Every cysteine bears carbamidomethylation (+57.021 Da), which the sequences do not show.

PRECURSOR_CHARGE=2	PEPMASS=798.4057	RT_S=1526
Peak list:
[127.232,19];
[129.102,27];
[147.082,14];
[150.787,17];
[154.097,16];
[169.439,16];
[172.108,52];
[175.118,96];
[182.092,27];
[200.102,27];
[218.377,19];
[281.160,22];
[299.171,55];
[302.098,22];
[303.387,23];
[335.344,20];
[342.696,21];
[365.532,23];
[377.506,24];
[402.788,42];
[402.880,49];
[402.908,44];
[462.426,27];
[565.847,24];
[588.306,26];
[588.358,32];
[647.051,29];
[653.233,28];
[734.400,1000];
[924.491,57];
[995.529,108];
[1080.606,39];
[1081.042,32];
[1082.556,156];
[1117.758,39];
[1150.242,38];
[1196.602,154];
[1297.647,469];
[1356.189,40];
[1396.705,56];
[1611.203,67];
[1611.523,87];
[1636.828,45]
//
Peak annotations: 175.118 -> y1, 924.491 -> y8, 995.529 -> y9, 1082.556 -> y10, 1196.602 -> y11, 1297.647 -> y12, 1396.705 -> y13, 200.102 -> b2, 299.171 -> b3, 182.092 -> b2-H2O, 281.160 -> b3-H2O, 172.108 -> a2
Possible sequences: {"QAVTNSANTFSATKR": "high"}
PTMs: none; Mass error: -5.9 ppm; Intensity explained: 40%; Bonds covered: 7 of 14; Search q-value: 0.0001; Precursor neutral mass: 1594.797 Da; Order not shown by the fragments: Q1-A2, N8-K14

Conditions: Taxonomy: Schistosoma mansoni. Sample conditions: material: esophageal fragment of adult worm; time: adult, 45 days after mouse infection. The peptides result from digestion with trypsin. Instrument: Q Exactive HF.